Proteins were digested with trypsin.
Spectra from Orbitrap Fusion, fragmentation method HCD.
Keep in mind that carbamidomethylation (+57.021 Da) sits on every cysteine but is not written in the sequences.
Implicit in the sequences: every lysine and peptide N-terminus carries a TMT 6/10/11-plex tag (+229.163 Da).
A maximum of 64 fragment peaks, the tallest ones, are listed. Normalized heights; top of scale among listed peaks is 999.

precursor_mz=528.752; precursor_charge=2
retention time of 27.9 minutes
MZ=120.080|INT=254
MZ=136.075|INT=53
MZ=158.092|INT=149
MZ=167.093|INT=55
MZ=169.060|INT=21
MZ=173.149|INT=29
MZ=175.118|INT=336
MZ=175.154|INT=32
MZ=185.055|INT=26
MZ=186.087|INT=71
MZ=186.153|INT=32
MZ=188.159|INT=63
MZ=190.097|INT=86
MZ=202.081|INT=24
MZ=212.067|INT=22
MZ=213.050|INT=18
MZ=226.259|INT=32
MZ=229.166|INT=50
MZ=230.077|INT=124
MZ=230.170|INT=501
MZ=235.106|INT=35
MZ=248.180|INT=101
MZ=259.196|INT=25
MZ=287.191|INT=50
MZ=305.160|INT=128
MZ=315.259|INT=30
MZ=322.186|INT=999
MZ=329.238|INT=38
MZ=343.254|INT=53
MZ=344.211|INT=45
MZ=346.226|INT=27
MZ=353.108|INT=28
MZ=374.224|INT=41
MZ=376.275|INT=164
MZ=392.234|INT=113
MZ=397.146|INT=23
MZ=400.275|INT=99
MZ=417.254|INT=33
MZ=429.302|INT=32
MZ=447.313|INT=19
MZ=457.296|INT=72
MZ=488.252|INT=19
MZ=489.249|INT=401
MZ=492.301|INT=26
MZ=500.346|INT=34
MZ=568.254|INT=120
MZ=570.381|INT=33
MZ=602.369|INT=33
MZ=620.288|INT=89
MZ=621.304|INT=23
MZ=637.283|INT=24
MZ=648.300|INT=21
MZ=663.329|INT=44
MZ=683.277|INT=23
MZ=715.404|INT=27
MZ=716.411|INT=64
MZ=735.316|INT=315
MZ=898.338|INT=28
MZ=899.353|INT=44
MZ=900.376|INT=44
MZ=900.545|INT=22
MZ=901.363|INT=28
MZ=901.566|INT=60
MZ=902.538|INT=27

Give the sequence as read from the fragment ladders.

Precursor at m/z 528.752 and 2+, hence neutral mass 1055.489 Da.

y series | from C-terminus | start H2O + H+ (19.018):
y1 175.118: +156.100 = R
y2 322.186: +147.068 = F
y4 568.254: +246.068 = maybe D + M; order not shown
y5 683.277: +115.023 = tentatively D
The whole peptide (MH+) lies 373.22 above the last y ion, matching maybe G + S, after taking off the terminal +229.16; order not shown

b ladder (N-terminus first), start = proton (1.007):
b1 287.191: +286.184 = G with the terminal +229.16
b2 374.224: +87.033 = S
b3 489.249: +115.025 = tentatively D
b4 620.288: +131.039 = M
b5 735.316: +115.028 = D
MH+ minus water minus the last b ion: 303.17 = maybe F + R; order not shown

The steps fix GS{115.025}MDFR, where a mass stands for residues that they leave open.

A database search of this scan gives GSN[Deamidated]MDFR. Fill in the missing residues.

115.025: N[Deamidated], 115.027 by calculation
The whole peptide comes to 1055.491 Da, against 1055.489 measured.

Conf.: very strong, 99%
Annotated peaks: 175.118 -> y1; 322.186 -> y2; 568.254 -> y4; 683.277 -> y5; 287.191 -> b1; 374.224 -> b2; 489.249 -> b3; 620.288 -> b4; 735.316 -> b5; 158.092 -> y1-NH3; 305.160 -> y2-NH3; 259.196 -> a1; 346.226 -> a2; 120.080 -> immonium F; 230.170 -> cleaved tag